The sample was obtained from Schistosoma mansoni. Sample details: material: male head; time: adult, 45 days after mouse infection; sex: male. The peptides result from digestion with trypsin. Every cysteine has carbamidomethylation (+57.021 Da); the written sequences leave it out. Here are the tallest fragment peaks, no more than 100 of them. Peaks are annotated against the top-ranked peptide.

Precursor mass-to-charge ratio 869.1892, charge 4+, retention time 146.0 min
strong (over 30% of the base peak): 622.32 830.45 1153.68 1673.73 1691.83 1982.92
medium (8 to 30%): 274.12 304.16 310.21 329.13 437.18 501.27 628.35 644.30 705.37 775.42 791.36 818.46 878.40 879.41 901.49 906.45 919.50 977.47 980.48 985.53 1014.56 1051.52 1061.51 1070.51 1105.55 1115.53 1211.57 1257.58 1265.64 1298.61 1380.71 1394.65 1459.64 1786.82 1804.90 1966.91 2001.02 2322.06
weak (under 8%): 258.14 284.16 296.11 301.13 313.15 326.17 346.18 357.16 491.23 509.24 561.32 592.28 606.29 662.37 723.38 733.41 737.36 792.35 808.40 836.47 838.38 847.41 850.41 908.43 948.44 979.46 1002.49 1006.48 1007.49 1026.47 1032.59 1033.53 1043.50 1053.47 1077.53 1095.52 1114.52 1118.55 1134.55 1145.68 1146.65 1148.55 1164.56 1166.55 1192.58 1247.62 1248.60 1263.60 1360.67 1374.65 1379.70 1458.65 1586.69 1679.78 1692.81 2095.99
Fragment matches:
1982.92,y17
1673.73,y14
644.30,y5
1786.82,y15
878.40,y7
304.16,y2
1211.57,y10
977.47,y8
329.13,b3-H2O
310.21,int PVI
1298.61,y11
1051.52,b11
791.36,y6
1265.64,b13
2095.99,y18
1458.65,y12
606.29,y10++
1247.62,b13-H2O
1114.52,y9
258.14,int SGI
357.16,int CPV
1586.69,y13
Ranking:
* VSCPVIGGHSGITILPVISQCSPHVSFPQDER (0.99)
Mods: only the fixed ones; Molecular formula: C151H241N43O47S2; Mass error: +1.3 ppm; Matched intensity: 30%; Cleavages seen: 16 of 31; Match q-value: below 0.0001; Protein match: Malate dehydrogenase (G4VBJ0); Residues: 193-224; Protein's organism: Schistosoma mansoni; Residues whose order the peaks leave open: V1-G11, I12-T13, P16-V17, P28-D30, E31-R32